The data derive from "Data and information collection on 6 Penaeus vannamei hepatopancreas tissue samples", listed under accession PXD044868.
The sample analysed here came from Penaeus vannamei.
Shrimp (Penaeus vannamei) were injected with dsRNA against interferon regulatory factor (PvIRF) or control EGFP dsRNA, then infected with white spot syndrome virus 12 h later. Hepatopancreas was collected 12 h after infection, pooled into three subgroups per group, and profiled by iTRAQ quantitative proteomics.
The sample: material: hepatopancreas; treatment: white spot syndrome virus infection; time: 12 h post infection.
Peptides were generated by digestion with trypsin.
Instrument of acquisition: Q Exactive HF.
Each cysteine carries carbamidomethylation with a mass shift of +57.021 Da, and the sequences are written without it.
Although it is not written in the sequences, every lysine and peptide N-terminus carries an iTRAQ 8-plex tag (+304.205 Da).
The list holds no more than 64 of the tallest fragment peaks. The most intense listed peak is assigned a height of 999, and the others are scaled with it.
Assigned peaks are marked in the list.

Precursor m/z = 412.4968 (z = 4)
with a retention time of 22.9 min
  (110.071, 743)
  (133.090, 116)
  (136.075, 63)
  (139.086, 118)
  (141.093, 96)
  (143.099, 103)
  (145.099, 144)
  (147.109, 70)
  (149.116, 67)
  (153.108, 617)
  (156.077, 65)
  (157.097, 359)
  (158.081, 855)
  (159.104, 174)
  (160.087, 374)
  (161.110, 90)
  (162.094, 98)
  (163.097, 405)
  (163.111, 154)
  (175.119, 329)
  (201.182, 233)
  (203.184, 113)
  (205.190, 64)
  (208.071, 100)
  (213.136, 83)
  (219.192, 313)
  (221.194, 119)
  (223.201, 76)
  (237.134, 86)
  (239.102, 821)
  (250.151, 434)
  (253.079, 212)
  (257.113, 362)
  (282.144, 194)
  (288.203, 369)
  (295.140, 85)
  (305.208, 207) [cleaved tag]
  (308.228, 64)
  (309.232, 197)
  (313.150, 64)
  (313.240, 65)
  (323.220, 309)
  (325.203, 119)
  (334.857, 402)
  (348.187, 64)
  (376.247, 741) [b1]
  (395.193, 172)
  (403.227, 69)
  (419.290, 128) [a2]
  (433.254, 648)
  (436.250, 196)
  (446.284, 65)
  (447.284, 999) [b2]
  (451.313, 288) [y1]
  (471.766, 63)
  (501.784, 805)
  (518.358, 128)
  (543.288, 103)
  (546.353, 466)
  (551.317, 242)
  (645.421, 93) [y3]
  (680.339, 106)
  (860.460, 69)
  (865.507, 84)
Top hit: AAPTQDLPPK isolated at M+1 (confidence 0.80); or AAPTQ[Deamidated]DLPPK (confidence 0.10)